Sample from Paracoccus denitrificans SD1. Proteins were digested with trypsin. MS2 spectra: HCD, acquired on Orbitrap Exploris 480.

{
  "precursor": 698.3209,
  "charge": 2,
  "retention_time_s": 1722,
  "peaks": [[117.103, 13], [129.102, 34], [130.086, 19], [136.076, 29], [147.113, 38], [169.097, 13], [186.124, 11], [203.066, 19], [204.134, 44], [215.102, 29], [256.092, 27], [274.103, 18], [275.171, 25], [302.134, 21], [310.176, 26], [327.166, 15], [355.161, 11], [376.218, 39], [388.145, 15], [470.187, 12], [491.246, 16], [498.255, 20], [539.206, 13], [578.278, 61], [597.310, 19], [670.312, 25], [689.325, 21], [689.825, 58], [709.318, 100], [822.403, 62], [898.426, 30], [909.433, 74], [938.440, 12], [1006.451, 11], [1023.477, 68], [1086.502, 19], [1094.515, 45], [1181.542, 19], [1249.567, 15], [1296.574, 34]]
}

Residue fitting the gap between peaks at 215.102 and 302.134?
Peak-to-peak difference 87.032; matches serine (S), residue mass 87.032.

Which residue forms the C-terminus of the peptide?
Lysine [K].

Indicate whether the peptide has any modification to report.
Yes. On the peptide: deamidation on N2.

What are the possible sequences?
VN[Deamidated]SANSLMSDTAGK, 99%

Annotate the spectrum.
y1 at 147.113; y2 at 204.134; y3 at 275.171; y4 at 376.218; y5 at 491.246; y6 at 578.278; y7 at 709.318; y7^2 at 355.161; y8 at 822.403; y9 at 909.433; y10 at 1023.477; y11 at 1094.515; y12 at 1181.542; y13 at 1296.574; b2 at 215.102; b3 at 302.134; y1-18 at 129.102; y1-17 at 130.086; y2-18 at 186.124; y10-17 at 1006.451; b5-17 at 470.187; precursor-18^2 at 689.325; internal N[Deamidated]S at 203.066; internal N[Deamidated]SA-18 at 256.092; internal N[Deamidated]SA at 274.103; internal N[Deamidated]SAN at 388.145

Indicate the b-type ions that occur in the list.
b2 and b3.

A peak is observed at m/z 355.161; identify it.
Peak m/z 355.161 -> y7^2: the last 7 residues (MSDTAGK), charge 2+.

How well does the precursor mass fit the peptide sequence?
By calculation the m/z is 698.3247, which means an error of -5.4 ppm.